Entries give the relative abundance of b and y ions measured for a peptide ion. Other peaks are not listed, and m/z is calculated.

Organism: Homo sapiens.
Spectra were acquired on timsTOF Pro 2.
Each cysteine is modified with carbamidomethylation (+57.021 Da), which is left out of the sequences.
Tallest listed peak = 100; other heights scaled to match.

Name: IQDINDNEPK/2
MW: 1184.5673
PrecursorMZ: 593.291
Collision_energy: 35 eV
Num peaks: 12
244.166 12 y2
357.177 34 b3
373.208 25 y3
487.251 52 y4
584.304 49 b5
602.278 31 y5
699.331 60 b6
716.321 60 y6
829.405 28 y7
942.416 22 b8
944.432 100 y8
1072.491 52 y9

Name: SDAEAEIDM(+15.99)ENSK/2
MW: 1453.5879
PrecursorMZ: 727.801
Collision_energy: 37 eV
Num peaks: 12
203.066 66 b2
274.103 35 b3
403.146 59 b4
477.230 33 y4
603.226 35 b6
624.266 39 y5
739.293 33 y6
852.377 100 y7
981.419 25 y8
1052.456 35 y9
1107.415 42 b10
1181.499 12 y10

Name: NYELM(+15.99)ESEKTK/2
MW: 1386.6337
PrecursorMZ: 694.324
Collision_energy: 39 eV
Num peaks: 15
248.160 66 y2
278.114 78 b2
376.255 56 y3
407.156 44 b3
505.298 51 y4
520.240 84 b4
592.330 75 y5
721.373 31 y6
796.318 31 b6
868.408 33 y7
981.492 100 y8
1012.393 8 b8
1110.535 40 y9
1140.488 56 b9
1241.535 31 b10

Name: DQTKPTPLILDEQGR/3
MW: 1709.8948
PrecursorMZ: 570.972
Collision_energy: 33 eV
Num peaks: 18
244.093 48 b2
345.140 35 b3
359.180 36 y6++
360.199 45 y3
489.242 44 y4
497.782 49 b9++
570.288 57 b5
604.269 100 y5
671.336 47 b6
717.353 91 y6
768.389 27 b7
830.437 48 y7
881.473 48 b8
943.521 46 y8
994.557 37 b9
1040.573 50 y9
1222.668 19 b11
1238.674 5 y11

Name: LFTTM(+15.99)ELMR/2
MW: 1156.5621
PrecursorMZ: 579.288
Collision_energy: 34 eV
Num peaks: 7
362.207 100 b3
419.243 98 y3
548.286 42 y4
695.321 63 y5
796.369 41 y6
897.417 66 y7
1044.485 20 y8

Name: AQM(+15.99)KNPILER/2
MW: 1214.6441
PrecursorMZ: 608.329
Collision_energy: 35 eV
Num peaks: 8
347.138 47 b3
417.246 24 y3
475.233 30 b4
530.330 64 y4
627.382 100 y5
741.425 38 y6
869.520 36 y7
1016.556 41 y8

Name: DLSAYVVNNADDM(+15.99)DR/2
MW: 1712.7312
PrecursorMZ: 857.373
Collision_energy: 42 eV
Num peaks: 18
316.150 54 b3
387.187 40 b4
437.181 57 y3
550.251 62 b5
649.319 39 b6
667.235 40 y5
738.272 47 y6
748.388 39 b7
852.315 30 y7
862.430 32 b8
966.358 52 y8
976.473 31 b9
1047.510 36 b10
1065.427 100 y9
1162.537 33 b11
1164.495 44 y10
1327.558 7 y11
1398.595 13 y12

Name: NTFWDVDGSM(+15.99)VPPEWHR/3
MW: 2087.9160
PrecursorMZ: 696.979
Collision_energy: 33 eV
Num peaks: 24
362.680 100 y5++
363.166 31 b3
411.206 49 y6++
460.741 52 y7++
498.257 51 y3
577.774 57 y9++
627.300 33 y4
663.798 28 y11++
664.273 38 b5
713.333 87 y12++
724.353 37 y5
763.341 13 b6
770.846 49 y13++
821.405 64 y6
863.886 50 y14++
878.368 34 b7
920.474 26 y7
937.420 40 y15++
1022.421 39 b9
1067.509 23 y8
1169.457 24 b10
1211.563 44 y10
1268.525 31 b11
1326.590 35 y11

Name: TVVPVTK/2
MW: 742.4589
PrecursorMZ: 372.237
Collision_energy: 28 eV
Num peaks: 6
248.160 19 y2
347.229 35 y3
397.245 37 b4
444.282 78 y4
543.350 100 y5
642.419 45 y6

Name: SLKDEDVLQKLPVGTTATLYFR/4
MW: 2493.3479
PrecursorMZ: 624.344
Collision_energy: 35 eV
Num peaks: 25
322.187 40 y2
329.218 24 b3
436.237 28 y7++
485.251 35 y3
515.272 50 y9++
578.814 49 b10++
598.335 41 y4
635.356 55 b11++
683.882 39 b12++
688.315 47 b6
699.382 74 y5
733.417 61 b13++
761.927 53 b14++
770.420 100 y6
787.383 61 b7
812.451 56 b15++
871.467 25 y7
898.494 5 b17++
900.467 18 b8
961.541 32 y17++
1028.526 30 b9
1029.536 36 y9
1156.621 39 b10
1269.705 23 b11
1466.837 24 y13

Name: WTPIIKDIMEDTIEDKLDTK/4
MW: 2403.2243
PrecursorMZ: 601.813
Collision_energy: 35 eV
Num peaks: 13
476.271 69 y4
481.264 45 y8++
531.787 88 y9++
604.366 42 y5
719.393 83 y6
833.398 53 y14++
848.436 51 y7
953.988 100 y16++
961.520 94 y8
1062.568 45 y9
1177.595 65 y10
1306.637 35 y11
1437.678 56 y12